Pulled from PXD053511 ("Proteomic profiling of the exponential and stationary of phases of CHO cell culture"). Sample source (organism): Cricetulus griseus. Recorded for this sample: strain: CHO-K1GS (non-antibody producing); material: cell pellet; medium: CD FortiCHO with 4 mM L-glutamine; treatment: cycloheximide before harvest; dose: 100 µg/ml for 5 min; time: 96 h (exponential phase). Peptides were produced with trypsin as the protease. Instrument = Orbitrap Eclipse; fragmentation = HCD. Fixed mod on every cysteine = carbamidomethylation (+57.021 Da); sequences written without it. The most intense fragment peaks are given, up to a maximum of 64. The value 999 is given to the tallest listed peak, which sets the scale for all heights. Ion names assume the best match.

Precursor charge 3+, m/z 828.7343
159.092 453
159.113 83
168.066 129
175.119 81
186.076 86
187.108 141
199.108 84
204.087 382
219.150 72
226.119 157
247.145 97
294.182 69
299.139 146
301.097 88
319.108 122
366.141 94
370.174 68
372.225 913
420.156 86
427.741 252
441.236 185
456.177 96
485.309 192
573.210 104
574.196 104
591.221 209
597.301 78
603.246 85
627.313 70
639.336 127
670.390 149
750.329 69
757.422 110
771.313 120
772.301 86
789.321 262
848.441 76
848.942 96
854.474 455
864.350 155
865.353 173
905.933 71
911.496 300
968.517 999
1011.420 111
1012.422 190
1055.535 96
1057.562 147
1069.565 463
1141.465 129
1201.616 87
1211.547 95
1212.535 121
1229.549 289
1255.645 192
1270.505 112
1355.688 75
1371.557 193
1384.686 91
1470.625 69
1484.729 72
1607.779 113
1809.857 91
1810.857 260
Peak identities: 372.225 = y3 | 485.309 = y4 | 670.390 = y6 | 757.422 = y7 | 854.474 = y8 | 427.741 = y8++ | 911.496 = y9 | 968.517 = y10 | 1069.565 = y11 | 1255.645 = y12 | 1384.686 = y13 | 848.441 = y16++ | 319.108 = b3 | 420.156 = b4 | 591.221 = b6 | 789.321 = b8 | 1229.549 = b12 | 301.097 = b3-H2O | 573.210 = b6-H2O | 574.196 = b6-NH3 | 771.313 = b8-H2O | 772.301 = b8-NH3 | 1211.547 = b12-H2O | 199.108 = internal-PT | 226.119 = internal-PQ | 370.174 = internal-TGNP | 441.236 = internal-PTLE | 627.313 = internal-PTLEW | 639.336 = internal-PTPTLE | 159.092 = immonium W | 848.942 = y16++ isotope
Candidate: CSATGNPTPTLEWTGGPSGQLPQK
Chance of being right: 0.99
Next best: none in contention
Monoisotopic mass: 2483.1751 Da | Error: +2.4 ppm | Bond coverage: 14 of 23 | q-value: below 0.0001 | Observed mass: 2483.181 Da | Order taken from the database: C1-A3, G5-N6, P7-T8, P9-L11, G19-Q20, P22-K24